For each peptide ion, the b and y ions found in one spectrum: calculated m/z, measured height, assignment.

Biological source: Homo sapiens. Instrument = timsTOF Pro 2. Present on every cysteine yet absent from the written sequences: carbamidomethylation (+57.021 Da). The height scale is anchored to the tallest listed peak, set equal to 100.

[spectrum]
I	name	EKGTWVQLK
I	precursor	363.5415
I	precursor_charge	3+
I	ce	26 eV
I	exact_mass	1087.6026
         质荷比     相对强度 [%]           归属
     942.504           41          b8+
     831.472           42          y7+
     673.403           11          y5+
     602.293           40          b5+
     487.324           89          y4+
     480.287          100         y8++
     388.255           88          y3+
     315.166           50          b3+
     260.197           67          y2+

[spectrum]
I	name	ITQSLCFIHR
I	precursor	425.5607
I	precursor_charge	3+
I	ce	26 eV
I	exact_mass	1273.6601
         质荷比     相对强度 [%]           归属
     932.477           47          y7+
     845.445           44          y6+
     732.361          100          y5+
     703.344           27          b6+
     572.330           66          y4+
     530.771           29         y8++
     466.742           55         y7++
     425.262           43          y3+
     312.178           55          y2+

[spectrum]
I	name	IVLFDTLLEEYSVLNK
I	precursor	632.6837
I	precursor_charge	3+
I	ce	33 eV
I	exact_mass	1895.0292
         质荷比     相对强度 [%]           归属
    1094.573           31          y9+
    1044.598           10          b9+
     981.489           87          y8+
     915.555           35          b8+
     852.446           35          y7+
     802.471           83          b7+
     723.404          100          y6+
     689.387           49          b6+
     588.339           38          b5+
     560.340           52          y5+
     473.312           46          b4+
     473.308           97          y4+
     374.240           38          y3+
     362.205           32         y6++
     326.244           46          b3+

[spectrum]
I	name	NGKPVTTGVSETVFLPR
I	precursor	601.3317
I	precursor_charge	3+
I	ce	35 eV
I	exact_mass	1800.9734
         质荷比     相对强度 [%]           归属
    1417.732            2         b14+
    1104.605           22         y10+
    1070.548           19         b11+
    1047.583           19          y9+
     948.515           34          y8+
     861.483           82          y7+
     854.473           12          b9+
     844.473           21        y16++
     814.438            9        b16++
     732.440           58          y6+
     631.393          100          y5+
     586.301           47        b12++
     535.777           48        b11++
     532.324          100          y4+
     385.256           33          y3+
     272.172           41          y2+

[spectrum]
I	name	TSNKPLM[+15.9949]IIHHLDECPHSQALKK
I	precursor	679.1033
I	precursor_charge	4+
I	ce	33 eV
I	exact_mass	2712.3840
         质荷比     相对强度 [%]           归属
    1151.624           46         b10+
    1037.022          100        y17++
     908.531           39          y8+
     903.437           48        b15++
     901.481           30          b8+
     850.420           43        y14++
     823.422           59        b14++
     811.478           44          y7+
     788.397           16          b7+
     781.891          100        y13++
     674.420           24          y6+
     599.306           88        y10++
     587.388           37          y5+
     534.785           97         y9++
     454.769           59         y8++
     431.225           60          b4+

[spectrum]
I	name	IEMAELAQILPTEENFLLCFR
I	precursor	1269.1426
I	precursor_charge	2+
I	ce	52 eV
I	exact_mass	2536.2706
         质荷比     相对强度 [%]           归属
    1098.540           48          y8+
     999.518           69          b9+
     886.434          100          b8+
     758.375           67          b7+
     687.338           84          b6+

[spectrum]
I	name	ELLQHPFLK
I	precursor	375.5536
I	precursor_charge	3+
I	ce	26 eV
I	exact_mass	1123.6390
         质荷比     相对强度 [%]           归属
     882.520           35          y7+
     769.436           41          y6+
     718.388           33          b6+
     641.377          100          y5+
     504.318           88          y4+
     441.763           54         y7++
     407.265            9          y3+
     321.192           51         y5++
     260.197           44          y2+

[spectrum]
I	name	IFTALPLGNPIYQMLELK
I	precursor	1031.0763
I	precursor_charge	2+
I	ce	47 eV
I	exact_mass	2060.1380
         质荷比     相对强度 [%]           归属
    1515.824           82         y13+
    1428.789           18         b13+
    1305.687           68         y11+
    1300.730           38         b12+
    1248.666           40         y10+
    1134.623           77          y9+
    1037.570           99          y8+
     927.530           73          b9+
     924.486           42          y7+
     813.487           37          b8+
     761.423           79          y6+
     756.465           45          b7+
     643.381           60          b6+
     633.364           66          y5+
     546.329           48          b5+
     433.245           98          b4+
     362.207          100          b3+
     261.160           80          b2+

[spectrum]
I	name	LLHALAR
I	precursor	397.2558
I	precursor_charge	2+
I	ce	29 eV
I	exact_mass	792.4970
         质荷比     相对强度 [%]           归属
     680.420           36          y6+
     567.336           63          y5+
     430.277          100          y4+
     359.240           34          y3+
     246.156           39          y2+

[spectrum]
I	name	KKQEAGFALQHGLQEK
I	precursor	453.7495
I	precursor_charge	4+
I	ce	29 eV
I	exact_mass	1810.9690
         质荷比     相对强度 [%]           归属
     973.547           45          b9+
     839.437           33          y7+
     789.425          100          b7+
     711.378           61          y6+
     642.357           52          b6+
     574.320           60          y5+
     517.298           50          y4+
     512.283           88         y9++
     476.764           83         y8++
     404.214           78          y3+
     385.256           49          b3+
     276.155           83          y2+

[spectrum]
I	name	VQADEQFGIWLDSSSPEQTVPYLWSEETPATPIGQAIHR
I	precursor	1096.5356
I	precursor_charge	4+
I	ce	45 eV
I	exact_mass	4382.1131
         质荷比     相对强度 [%]           归属
    1606.818           31         y15+
    1404.204           34        y25++
    1402.664           16         b12+
    1183.611           75        y21++
    1174.553           54         b10+
    1160.653           37         y11+
    1133.087           67        y20++
    1083.553           57        y19++
     988.473           59          b9+
     891.516           86          y8+
     875.389           45          b8+
     818.368           18          b7+
     695.875          100        y13++
     671.299           69          b6+
     543.241           80          b5+

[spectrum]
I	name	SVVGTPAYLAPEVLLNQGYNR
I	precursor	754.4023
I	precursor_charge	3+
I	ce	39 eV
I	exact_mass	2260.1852
         质荷比     相对强度 [%]           归属
    1486.801           51         y13+
    1373.717           24         y12+
    1302.680           14         y11+
    1284.683            6         b13+
    1205.627           44         y10+
    1185.615           27         b12+
     977.516           68          y8+
     959.520           36         b10+
     909.481           52        y16++
     864.432           92          y7+
     751.348           59          y6+
     687.362           72        y12++
     651.844           74        y11++
     637.305          100          y5+
     538.796           40         y9++
     509.247           13          y4+

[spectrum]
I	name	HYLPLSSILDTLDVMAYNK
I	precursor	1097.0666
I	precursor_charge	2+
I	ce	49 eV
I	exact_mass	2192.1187
         质荷比     相对强度 [%]           归属
    1353.741           27         b12+
    1240.657            5         b11+
     953.476           31          y8+
     840.392           27          y7+
     725.365           40          y6+
     626.297           36          y5+
     624.350           36          b5+
     424.219           45          y3+
     414.214           56          b3+
     301.130          100          b2+